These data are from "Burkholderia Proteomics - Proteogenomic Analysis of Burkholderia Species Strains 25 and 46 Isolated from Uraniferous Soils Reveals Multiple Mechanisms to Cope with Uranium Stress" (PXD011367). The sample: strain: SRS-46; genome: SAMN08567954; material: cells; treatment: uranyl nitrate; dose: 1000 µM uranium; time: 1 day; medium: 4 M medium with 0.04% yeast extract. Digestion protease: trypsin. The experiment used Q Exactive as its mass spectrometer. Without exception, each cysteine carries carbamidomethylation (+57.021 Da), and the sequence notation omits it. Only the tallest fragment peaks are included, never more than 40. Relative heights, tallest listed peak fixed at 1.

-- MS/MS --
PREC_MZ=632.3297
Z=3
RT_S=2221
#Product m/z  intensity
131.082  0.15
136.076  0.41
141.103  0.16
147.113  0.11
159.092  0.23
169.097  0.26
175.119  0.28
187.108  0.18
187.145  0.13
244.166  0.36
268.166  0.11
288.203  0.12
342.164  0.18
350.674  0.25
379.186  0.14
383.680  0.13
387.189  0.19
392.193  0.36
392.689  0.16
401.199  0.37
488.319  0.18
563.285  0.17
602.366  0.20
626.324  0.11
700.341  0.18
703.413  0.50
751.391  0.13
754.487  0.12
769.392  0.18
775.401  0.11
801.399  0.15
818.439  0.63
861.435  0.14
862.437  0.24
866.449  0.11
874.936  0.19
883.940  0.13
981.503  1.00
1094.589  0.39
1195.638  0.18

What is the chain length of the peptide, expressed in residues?
Number of residues: 16.

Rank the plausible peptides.
#1 KGYVDHTLYDTNSILR (very high)

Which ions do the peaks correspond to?
175.119 y1+ +R, 288.203 y2+ +L, 488.319 y4+ +SI, 602.366 y5+ +N, 703.413 y6+ +T, 818.439 y7+ +D, 981.503 y8+ +Y, 1094.589 y9+ +L, 1195.638 y10+ +T, 883.940 y15++, 563.285 b5+, 700.341 b6+ +H, 350.674 b6++, 801.399 b7+ +T, 401.199 b7++, 874.936 y15-H2O++, 169.097 b2-NH3+, 342.164 b6-NH3++, 392.193 b7-H2O++, 392.689 b7-NH3++, 626.324 prec-H2O+++, 136.076 imm Y

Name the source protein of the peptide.
phospholipase C (WJ33_01510, A0A124R6Y5, Burkholderia ubonensis), residues 505 to 520; the same sequence is also encoded elsewhere (other genes: 14).

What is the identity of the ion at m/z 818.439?
m/z 818.439 corresponds to y7+, i.e. the last 7 residues (DTNSILR), charge 1+.